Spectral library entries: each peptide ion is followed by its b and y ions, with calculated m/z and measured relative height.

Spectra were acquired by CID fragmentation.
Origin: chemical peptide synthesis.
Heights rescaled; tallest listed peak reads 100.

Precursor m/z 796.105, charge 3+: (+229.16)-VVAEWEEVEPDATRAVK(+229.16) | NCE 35
273.694 2 y3^2
329.239 22 b1
351.745 2 y4^2
376.276 21 y1
428.307 21 b2
437.787 82 y6^2
475.344 9 y2
495.301 1 y7^2
499.344 16 b3
543.827 100 y8^2
546.381 23 y3
608.348 15 y9^2
628.387 44 b4
657.883 50 y10^2
702.482 5 y4
722.404 40 y11^2
803.530 2 y5
814.466 15 b5
874.567 10 y6
879.965 57 y13^2
920.968 10 b14^2
943.509 26 b6
944.486 30 y14^2
956.486 6 b15^2
980.005 52 y15^2
989.594 2 y7
1006.020 10 b16^2
1029.539 76 y16^2
1072.551 32 b7
1086.647 29 y8
1171.620 16 b8
1215.689 7 y9
1300.662 41 b9
1314.758 3 y10
1443.800 2 y11
1512.742 18 b11
1572.843 2 y12
1583.779 1 b12

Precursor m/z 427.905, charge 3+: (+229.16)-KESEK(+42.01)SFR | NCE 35
175.119 18 y1
205.113 2 y3^2
244.158 11 b2^2
287.674 9 b3^2
290.166 21 y4^2
322.187 19 y2
352.195 15 b4^2
354.687 31 y5^2
358.265 8 b1
398.203 100 y6^2
409.219 99 y3
437.248 17 b5^2
462.725 6 y7^2
480.764 17 b6^2
487.308 82 b2
554.298 14 b7^2
574.340 12 b3
579.325 58 y4
703.382 6 b4
708.367 13 y5
795.400 6 y6

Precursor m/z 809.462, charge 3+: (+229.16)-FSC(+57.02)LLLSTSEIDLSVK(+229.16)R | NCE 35
316.226 1 y3^2
359.742 3 y4^2
377.239 8 b1
416.284 100 y5^2
464.271 5 b2
473.798 5 y6^2
530.340 19 y7^2
532.377 4 y2
594.861 4 y8^2
624.301 12 b3
631.445 5 y3
638.377 8 y9^2
688.901 12 y10^2
718.477 14 y4
732.417 23 y11^2
737.385 30 b4
788.959 25 y12^2
831.561 16 y5
845.501 14 y13^2
850.469 37 b5
902.043 11 y14^2
946.588 14 y6
963.553 29 b6
982.058 15 y15^2
1025.574 24 y16^2
1050.586 10 b7
1059.672 9 y7
1126.634 27 b16^2
1151.633 3 b8
1188.715 5 y8
1238.665 1 b9
1275.747 7 y9
1367.708 8 b10
1376.795 4 y10
1463.827 10 y11
1480.792 3 b11
1576.911 3 y12
1595.819 28 b12
1708.903 1 b13

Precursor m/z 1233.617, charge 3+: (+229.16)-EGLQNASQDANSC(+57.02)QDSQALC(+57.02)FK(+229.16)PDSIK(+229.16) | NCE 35
359.213 1 b1
376.276 7 y1
416.234 3 b2
489.360 2 y2
529.318 5 b3
573.368 4 y6^2
576.392 44 y3
646.903 4 y7^2
657.377 8 b4
691.419 2 y4
726.918 14 y8^2
771.420 10 b5
783.460 5 y9^2
788.472 44 y5
818.978 13 y10^2
842.457 17 b6
883.008 4 y11^2
926.524 85 y12^2
929.489 8 b7
984.037 9 y13^2
1048.067 4 y14^2
1057.548 15 b8
1128.082 6 y15^2
1145.729 11 y6
1171.598 11 y16^2
1172.574 59 b9
1243.612 9 b10
1264.138 65 y18^2
1292.798 9 y7
1321.651 9 y19^2
1357.655 12 b11
1385.681 4 y20^2
1429.197 20 y21^2
1444.687 5 b12
1452.828 16 y8
1456.189 47 b22^2
1464.715 8 y22^2
1504.716 3 b23^2
1521.737 10 y23^2
1562.229 100 b24^2
1565.913 11 y9
1585.766 4 y24^2
1604.717 4 b13
1605.745 5 b25^2
1636.950 6 y10
1662.287 23 b26^2
1670.819 20 y26^2
1732.776 5 b14
1765.008 9 y11
1847.803 38 b15
1852.040 5 y12
1934.835 4 b16

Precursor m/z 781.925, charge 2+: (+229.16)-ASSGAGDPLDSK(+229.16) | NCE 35
301.207 5 b1
376.276 8 y1
388.239 4 b2
463.308 67 y2
475.271 4 b3
532.293 3 b4
578.335 7 y3
603.330 8 b5
631.825 2 y11^2
660.351 6 b6
691.419 2 y4
775.378 100 b7
788.472 57 y5
903.498 3 y6
960.520 5 y7
985.515 3 b9
1031.557 3 y8
1088.578 5 y9
1100.542 51 b10
1175.611 3 y10
1187.574 3 b11
1262.643 5 y11